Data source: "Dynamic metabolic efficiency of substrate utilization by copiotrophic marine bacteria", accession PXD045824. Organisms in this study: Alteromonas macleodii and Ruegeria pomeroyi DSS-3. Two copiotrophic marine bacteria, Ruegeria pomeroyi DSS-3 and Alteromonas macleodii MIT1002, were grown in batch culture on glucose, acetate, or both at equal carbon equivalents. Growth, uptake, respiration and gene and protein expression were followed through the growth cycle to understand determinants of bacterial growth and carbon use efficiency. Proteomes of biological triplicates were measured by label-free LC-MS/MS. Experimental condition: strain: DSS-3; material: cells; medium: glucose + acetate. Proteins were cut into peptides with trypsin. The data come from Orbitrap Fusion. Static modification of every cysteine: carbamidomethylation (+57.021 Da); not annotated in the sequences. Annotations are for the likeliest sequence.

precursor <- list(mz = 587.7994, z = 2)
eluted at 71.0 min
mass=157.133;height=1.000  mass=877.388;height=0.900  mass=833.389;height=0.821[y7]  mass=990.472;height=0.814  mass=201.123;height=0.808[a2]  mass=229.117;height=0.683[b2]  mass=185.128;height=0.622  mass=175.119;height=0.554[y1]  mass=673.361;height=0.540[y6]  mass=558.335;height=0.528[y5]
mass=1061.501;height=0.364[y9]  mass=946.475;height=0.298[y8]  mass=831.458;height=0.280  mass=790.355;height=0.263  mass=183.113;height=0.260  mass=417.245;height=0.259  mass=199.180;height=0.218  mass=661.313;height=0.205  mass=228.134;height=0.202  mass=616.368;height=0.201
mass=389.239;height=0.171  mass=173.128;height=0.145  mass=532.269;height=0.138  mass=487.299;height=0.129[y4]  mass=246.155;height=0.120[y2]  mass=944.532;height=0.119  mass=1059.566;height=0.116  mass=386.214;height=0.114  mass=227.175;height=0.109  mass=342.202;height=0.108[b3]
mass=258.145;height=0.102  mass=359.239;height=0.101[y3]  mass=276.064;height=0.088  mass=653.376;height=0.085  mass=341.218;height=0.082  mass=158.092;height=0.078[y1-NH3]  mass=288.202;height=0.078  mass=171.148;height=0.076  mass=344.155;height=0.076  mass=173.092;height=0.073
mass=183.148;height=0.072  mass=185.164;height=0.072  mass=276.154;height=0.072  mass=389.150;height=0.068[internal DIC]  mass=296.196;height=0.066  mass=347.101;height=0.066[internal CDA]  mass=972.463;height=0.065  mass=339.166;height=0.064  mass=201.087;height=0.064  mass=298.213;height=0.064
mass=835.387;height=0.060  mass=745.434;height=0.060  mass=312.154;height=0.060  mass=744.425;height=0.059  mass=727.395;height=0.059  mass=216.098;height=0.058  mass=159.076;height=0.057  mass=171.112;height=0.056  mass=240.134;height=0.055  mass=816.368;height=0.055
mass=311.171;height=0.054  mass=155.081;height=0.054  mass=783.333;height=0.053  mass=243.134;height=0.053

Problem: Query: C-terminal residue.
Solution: Arginine, i.e. R.

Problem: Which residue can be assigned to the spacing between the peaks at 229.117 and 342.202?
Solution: With a residue mass of 113.084, leucine or isoleucine (L/I) matches the gap of 113.085.

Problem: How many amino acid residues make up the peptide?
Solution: 10 residues long.

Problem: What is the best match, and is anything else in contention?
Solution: IDICDAQLAR
Match probability: 99%
Probably mixed in: AILSEEDLER, charge 2, m/z 587.80; its peaks: b2 185.128, b3 298.213, y3 417.245, y4 532.269, y5 661.313, y6 790.355, y7 877.388, y8 990.472